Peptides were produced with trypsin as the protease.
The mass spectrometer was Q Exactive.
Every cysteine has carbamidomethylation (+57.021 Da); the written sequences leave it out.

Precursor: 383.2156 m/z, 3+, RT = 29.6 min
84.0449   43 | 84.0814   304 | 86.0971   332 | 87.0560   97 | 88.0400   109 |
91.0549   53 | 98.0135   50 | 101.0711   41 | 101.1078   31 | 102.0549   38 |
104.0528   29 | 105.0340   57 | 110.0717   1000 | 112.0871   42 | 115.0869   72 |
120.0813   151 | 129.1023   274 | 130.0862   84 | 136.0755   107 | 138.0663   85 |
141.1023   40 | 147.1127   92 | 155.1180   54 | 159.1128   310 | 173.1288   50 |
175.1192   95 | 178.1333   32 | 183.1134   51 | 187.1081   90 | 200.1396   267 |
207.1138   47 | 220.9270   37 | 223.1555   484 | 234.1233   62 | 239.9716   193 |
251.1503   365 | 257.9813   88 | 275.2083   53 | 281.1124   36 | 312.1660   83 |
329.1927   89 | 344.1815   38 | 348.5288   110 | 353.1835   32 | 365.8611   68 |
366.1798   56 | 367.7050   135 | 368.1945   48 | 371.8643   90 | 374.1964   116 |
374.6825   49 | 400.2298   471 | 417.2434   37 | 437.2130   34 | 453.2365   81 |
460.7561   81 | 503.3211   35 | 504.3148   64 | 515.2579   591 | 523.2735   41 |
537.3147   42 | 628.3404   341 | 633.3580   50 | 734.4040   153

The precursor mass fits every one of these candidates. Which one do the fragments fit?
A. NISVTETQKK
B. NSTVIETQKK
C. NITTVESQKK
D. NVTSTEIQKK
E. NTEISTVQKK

A = NISVTETQKK.

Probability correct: 0.99
Ions assigned: Imm-L/I 86.0971, Imm-K-NH3 84.0814, y1-H2O 129.1023, a2 200.1396, y6 734.4040, y6^2+ 367.7050, a1 87.0560, y1 147.1127, y1-NH3 130.0862, y8^2+ 460.7561, y4 504.3148, y2 275.2083, y5 633.3580, Imm-E-H2O 84.0449, Imm-Q 101.0711, Imm-E 102.0549, y7^2+ 417.2434, Imm-K 101.1078
Looks chimeric with: HLDAPGR (2+, m/z 383.20): y1 175.1192, b2 251.1503, y3 329.1927, b3 366.1798, y4 400.2298, b4 437.2130, y5 515.2579, y6 628.3404